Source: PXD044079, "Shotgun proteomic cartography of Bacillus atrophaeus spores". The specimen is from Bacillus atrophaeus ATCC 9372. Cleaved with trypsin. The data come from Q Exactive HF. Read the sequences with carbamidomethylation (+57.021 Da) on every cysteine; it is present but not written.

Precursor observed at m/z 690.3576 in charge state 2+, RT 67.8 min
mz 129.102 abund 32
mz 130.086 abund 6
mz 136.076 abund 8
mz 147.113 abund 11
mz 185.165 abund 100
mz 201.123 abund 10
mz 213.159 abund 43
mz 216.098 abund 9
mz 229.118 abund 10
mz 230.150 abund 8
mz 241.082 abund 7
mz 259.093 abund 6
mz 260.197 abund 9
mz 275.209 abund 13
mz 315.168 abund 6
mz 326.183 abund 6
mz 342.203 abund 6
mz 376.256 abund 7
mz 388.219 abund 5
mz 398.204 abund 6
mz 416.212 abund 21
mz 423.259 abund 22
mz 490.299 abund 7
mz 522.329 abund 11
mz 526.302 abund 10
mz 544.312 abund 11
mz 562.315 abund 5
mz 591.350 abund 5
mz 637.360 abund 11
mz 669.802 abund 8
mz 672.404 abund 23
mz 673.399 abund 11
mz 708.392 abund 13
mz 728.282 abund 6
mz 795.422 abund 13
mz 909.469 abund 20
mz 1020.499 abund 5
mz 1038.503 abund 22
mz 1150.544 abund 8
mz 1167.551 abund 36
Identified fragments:
129.102 y1-H2O
130.086 y1-NH3
136.076 immonium Y
147.113 y1
185.165 a2
201.123 int. VE-CO
213.159 b2
229.118 int. VE
241.082 int. EE-H2O
259.093 int. EE
260.197 y2
342.203 b3
423.259 y3
522.329 y4
637.360 y5
708.392 y6
795.422 y7
909.469 y8
1020.499 y9-H2O
1038.503 y9
1167.551 y10
Proposed sequence: LVEENSADVYLK, 99%
PTMs: none
Chemical formula: C61H98N14O22
Matched intensity: 70%
Cleavages seen: 10 of 11
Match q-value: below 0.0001
Protein match: Cysteine synthase (BATR1942_18975, A0ABN3ZKM5)
Protein positions: 23-34
Protein's organism: Bacillus atrophaeus
Precursor neutral mass: 1378.701 Da